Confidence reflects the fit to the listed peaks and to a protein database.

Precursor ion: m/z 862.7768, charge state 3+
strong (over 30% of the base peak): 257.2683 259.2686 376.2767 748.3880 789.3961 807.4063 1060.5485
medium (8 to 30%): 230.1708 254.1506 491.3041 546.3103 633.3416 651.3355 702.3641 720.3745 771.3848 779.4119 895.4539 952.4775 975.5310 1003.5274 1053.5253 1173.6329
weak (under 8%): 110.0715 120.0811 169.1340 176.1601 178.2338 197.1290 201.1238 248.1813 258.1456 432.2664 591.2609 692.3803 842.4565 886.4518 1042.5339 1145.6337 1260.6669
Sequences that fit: {"(tmt)-TTNSSSPVGLSSSVTGFPC(cam)DK(tmt)": "high, 99%"}
PTMs: a TMT 6/10/11-plex tag on the N-terminus, carbamidomethylation on C19 and a TMT 6/10/11-plex tag on K21 | Formula: C104[13C]8H182N26[15N]2O39S | Monoisotopic mass: 2585.3049 Da | Error: +1.4 ppm | Intensity explained: 80% | Cleavages seen: 16 of 20 | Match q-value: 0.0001
Ions assigned:
120.0811 → imm F
169.1340 → internal-PV-CO
197.1290 → internal-PV
201.1238 → internal-LS
230.1708 → intact tag
254.1506 → internal-PVG
258.1456 → internal-GLS
376.2767 → y1
432.2664 → b2
491.3041 → y2
546.3103 → b3
633.3416 → b4
651.3355 → y3
692.3803 → a5
702.3641 → b5-H2O
720.3745 → b5
748.3880 → y4
779.4119 → a6
789.3961 → b6-H2O
807.4063 → b6
886.4518 → b7-H2O
895.4539 → y5
952.4775 → y6
975.5310 → a8
1003.5274 → b8
1042.5339 → b9-H2O
1053.5253 → y7
1060.5485 → b9
1145.6337 → a10
1173.6329 → b10
1260.6669 → b11

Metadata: Organism: Bacillus subtilis PY79. Sample conditions: strain: PY79; material: mature spores; extract: high pH reversed-phase peptide fraction; fraction: 5. Digest: trypsin. For these measurements the instrument was Orbitrap Fusion.